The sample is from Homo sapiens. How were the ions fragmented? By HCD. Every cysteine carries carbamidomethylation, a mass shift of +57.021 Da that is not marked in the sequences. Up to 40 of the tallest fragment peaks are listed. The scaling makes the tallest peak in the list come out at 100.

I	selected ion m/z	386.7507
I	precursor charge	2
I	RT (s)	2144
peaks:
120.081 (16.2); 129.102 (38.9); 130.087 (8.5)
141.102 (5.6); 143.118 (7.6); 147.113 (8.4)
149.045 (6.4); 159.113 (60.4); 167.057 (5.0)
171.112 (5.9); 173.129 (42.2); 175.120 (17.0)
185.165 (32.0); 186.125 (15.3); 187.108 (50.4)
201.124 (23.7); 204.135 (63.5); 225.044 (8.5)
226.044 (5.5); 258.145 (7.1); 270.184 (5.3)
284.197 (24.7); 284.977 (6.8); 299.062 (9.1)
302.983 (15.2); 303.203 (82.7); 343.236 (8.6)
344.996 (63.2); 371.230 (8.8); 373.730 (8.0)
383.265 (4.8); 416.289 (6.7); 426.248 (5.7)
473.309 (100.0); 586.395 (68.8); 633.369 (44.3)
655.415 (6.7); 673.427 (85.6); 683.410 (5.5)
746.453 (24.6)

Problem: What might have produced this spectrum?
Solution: VSIGIVGK
Confidence in the match: 0.99

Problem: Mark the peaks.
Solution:
129.102 → y1-18
130.087 → y1-17
143.118 → internal IG-28
147.113 → y1
159.113 → a2
171.112 → internal IG
173.129 → internal SI-28
186.125 → y2-18
187.108 → b2
201.124 → internal SI
204.135 → y2
258.145 → internal SIG
270.184 → internal GIV
284.197 → internal IGI
303.203 → y3
371.230 → internal SIGI
383.265 → internal IGIV
416.289 → y4
473.309 → y5
586.395 → y6
655.415 → y7-18
673.427 → y7

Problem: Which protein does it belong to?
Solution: Proteasome subunit alpha type-1 (PSMA1, P25786), residues 210 to 217.

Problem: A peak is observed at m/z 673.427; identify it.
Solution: That's y7 at m/z 673.427, in other words the last 7 residues (SIGIVGK), charge 1+.